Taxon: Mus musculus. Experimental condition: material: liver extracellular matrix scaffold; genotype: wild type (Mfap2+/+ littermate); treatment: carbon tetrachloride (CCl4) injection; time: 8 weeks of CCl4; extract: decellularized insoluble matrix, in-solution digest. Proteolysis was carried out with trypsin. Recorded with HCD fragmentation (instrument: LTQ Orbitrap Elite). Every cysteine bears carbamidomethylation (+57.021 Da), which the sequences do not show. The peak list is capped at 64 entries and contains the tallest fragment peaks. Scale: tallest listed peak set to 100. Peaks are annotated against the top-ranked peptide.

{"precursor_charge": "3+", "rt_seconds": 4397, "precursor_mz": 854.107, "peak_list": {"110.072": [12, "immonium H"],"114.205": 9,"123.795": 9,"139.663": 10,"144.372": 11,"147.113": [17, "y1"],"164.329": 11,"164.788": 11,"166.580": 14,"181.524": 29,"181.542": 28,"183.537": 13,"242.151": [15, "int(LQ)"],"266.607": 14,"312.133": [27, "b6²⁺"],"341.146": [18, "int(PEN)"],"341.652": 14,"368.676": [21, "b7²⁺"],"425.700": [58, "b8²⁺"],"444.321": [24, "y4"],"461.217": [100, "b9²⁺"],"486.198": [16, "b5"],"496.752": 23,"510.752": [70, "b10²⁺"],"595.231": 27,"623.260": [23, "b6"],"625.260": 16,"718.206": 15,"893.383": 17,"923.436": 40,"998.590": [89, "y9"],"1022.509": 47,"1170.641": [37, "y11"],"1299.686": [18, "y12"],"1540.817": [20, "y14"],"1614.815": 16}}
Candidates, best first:
#1 M[+15.9949]AAVD[-18.0106]HINAVLQEGDPENTLLALK (35%)
#2 anything else (65%)